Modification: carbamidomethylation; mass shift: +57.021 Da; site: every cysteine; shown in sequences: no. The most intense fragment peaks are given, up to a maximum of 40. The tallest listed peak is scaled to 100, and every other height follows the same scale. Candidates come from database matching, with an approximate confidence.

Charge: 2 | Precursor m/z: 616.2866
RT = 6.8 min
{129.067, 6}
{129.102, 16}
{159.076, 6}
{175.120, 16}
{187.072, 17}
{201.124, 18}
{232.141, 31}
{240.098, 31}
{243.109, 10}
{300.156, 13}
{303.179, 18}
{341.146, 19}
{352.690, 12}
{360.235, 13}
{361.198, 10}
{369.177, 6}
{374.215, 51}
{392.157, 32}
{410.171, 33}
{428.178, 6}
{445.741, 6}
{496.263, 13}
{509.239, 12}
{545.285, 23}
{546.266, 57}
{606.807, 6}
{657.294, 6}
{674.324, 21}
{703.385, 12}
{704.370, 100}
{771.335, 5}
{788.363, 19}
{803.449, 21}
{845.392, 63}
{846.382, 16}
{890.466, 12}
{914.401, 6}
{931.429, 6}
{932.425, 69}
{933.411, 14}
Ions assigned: {"175.120": "y_1 +R", "232.141": "y_2 +G", "303.179": "y_3 +A", "374.215": "y_4 +A", "546.266": "y_6 +GN(+0.98)", "674.324": "y_7 +Q", "788.363": "y_8 +N", "845.392": "y_9 +G", "932.425": "y_10 +S", "187.072": "b_2 +AD", "300.156": "b_3 +L", "657.294": "y_7-NH3", "771.335": "y_8-NH3", "369.177": "b_4-H2O", "159.076": "a_2", "129.067": "int AG", "201.124": "int LS", "243.109": "int NQ"}
Putative peptide: ADLSGNQGN(+0.98)AAGR
Estimated probability: 98%
PTMs: deamidation on N9 | Monoisotopic mass: 1230.5589 Da | Cleavages seen: 10 of 12 | Taxon: Homo sapiens | Measured neutral mass: 1230.559 Da | Stretches of unproven order: A1-D2, G8-N9

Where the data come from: The sample was obtained from Homo sapiens. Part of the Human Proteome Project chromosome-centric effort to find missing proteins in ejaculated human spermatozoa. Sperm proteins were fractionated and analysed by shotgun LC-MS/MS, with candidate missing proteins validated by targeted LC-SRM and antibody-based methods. Recorded for this sample: material: ejaculated spermatozoa. The peptides come from proteins digested with trypsin. The fragmentation method was HCD.